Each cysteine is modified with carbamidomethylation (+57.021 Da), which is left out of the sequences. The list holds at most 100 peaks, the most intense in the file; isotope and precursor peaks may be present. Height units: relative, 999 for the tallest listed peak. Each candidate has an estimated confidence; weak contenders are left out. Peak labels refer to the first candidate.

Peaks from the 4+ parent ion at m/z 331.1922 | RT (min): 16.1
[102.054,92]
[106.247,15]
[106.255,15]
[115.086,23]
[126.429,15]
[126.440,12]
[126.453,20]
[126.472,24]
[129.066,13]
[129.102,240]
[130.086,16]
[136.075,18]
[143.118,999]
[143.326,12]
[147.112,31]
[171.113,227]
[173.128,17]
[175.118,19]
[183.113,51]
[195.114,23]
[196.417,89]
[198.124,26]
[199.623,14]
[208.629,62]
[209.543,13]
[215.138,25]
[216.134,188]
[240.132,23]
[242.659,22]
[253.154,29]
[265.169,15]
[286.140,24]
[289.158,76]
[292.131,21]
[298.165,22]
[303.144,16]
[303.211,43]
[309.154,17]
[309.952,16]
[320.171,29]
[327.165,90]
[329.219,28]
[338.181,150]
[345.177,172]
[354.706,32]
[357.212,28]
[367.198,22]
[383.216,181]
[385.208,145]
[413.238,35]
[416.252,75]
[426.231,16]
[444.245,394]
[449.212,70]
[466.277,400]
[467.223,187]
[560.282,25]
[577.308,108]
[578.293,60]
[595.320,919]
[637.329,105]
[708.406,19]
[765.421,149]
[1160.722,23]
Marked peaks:
* 102.05 = Imm-E
* 129.10 = y1-H2O
* 130.09 = y1-NH3
* 136.08 = Imm-Y
* 143.12 = LG-CO internal
* 147.11 = y1
* 171.11 = LG internal
* 198.12 = b2-H2O
* 216.13 = b2
* 289.16 = y4-H2O++
* 298.17 = y4++
* 303.21 = y2
* 320.17 = YR internal
* 327.17 = b3-H2O
* 345.18 = b3
* 354.71 = y5++
* 357.21 = KEV internal
* 383.22 = y6++
* 413.24 = LGLE internal
* 416.25 = a4
* 426.23 = b4-H2O
* 444.25 = b4
* 449.21 = EYR internal
* 466.28 = y3
* 577.31 = y4-H2O
* 578.29 = y4-NH3
* 595.32 = y4
* 708.41 = y5
* 765.42 = y6
Peptide call: SKEVLGLEYRK 0.99
Modified residues: none | Mass error: -0.3 ppm | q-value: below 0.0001 | Neutral mass: 1320.740 Da | Order not shown by the fragments: S1-K2

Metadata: The sample comes from Sordaria macrospora. Digestion protease: trypsin.